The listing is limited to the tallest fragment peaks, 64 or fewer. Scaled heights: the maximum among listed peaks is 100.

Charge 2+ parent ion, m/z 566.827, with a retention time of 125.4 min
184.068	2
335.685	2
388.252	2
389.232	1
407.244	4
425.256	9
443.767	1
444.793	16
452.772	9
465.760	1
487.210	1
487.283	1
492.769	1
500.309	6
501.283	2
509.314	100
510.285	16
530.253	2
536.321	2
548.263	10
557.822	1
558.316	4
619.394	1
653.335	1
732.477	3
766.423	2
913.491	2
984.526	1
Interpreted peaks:
619.394  y5
732.477  y6
444.793  y7^2
509.314  y8^2
335.685  b5^2
465.760  b7^2
501.283  b8^2
500.309  y8-H2O^2
653.335  b5-NH3
766.423  b6-NH3
913.491  b7-NH3
984.526  b8-NH3
492.769  b8-NH3^2
557.822  p-H2O^2
558.316  p-NH3^2
Suggested sequence: DERLRIFAL
Confidence: almost certain, 99%
Elemental formula: C51H85N15O14 | Calculated monoisotopic mass: 1131.6400 Da | Share of listed intensity explained: 70% | Bonds covered: 7 of 8 | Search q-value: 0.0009 | Protein: Nuclear pore complex protein Nup98-Nup96 (NUP98, P52948) | Location: 1393-1401 | Taxon: Homo sapiens | Observed mass: 1131.639 Da | Residues whose order the peaks leave open: I6-F7

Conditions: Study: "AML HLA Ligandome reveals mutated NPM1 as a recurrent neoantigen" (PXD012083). Source species: Homo sapiens. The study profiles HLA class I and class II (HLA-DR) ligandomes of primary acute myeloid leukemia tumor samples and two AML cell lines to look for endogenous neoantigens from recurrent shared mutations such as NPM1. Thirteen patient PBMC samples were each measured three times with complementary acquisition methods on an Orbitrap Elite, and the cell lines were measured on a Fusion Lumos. Sample details: material: peripheral blood mononuclear cells; clinical group: acute myeloid leukemia; extract: HLA-bound peptides (immunoprecipitation). No digest: the peptides were measured without adding a protease. Acquired with CID fragmentation.